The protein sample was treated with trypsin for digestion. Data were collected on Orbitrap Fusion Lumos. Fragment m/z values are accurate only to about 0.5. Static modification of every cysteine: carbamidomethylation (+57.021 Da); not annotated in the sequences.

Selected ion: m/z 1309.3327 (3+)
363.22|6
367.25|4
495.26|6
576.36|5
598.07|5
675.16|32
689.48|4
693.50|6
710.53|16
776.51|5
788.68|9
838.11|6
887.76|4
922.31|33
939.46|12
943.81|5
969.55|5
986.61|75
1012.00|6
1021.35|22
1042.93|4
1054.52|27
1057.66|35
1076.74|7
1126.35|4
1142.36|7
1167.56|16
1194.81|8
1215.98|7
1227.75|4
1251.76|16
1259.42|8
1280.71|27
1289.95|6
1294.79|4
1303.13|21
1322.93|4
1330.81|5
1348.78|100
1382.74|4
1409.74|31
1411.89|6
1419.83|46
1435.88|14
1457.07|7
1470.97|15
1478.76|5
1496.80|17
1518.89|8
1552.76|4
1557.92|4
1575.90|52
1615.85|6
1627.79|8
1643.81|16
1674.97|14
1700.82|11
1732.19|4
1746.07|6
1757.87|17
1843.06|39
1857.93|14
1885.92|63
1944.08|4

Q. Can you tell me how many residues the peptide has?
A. Length: 38 residues.

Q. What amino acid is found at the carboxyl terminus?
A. Residue: arginine (R).

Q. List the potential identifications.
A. {"SVFGGGRYDDLIESFGGQPTPAVGVAPGHAPLSLLCQR": "99%"}

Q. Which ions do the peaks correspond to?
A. 363.22 a4; 576.36 y4; 598.07 y10(2+); 675.16 y12(2+); 689.48 y5; 710.53 y13(2+); 776.51 y6; 788.68 y15(2+); 838.11 y16(2+); 922.31 y18(2+); 939.46 b9; 969.55 y8-NH3; 986.61 y8; 1021.35 y20(2+); 1054.52 b10; 1057.66 y9; 1142.36 y23(2+); 1167.56 b11; 1194.81 y10; 1215.98 y24(2+); 1251.76 y11; 1259.42 y25(2+); 1280.71 b12; 1289.95 b26(2+); 1330.81 y12-H2O; 1348.78 y12; 1409.74 b13; 1419.83 y13; 1470.97 b30(2+); 1478.76 b14-H2O; 1496.80 b14; 1518.89 y14; 1557.92 y15-H2O; 1575.90 y15; 1615.85 a15; 1643.81 b15; 1674.97 y16; 1700.82 b16; 1746.07 y17; 1757.87 b17; 1843.06 y18; 1857.93 a18; 1885.92 b18; 1944.08 y19

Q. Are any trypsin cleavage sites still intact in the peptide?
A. 1: after R7.

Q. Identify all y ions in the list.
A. y4, y5, y6, y8, y9, y10, y11, y12, y13, y14, y15, y16, y17, y18, y19, y20, y23, y24 and y25.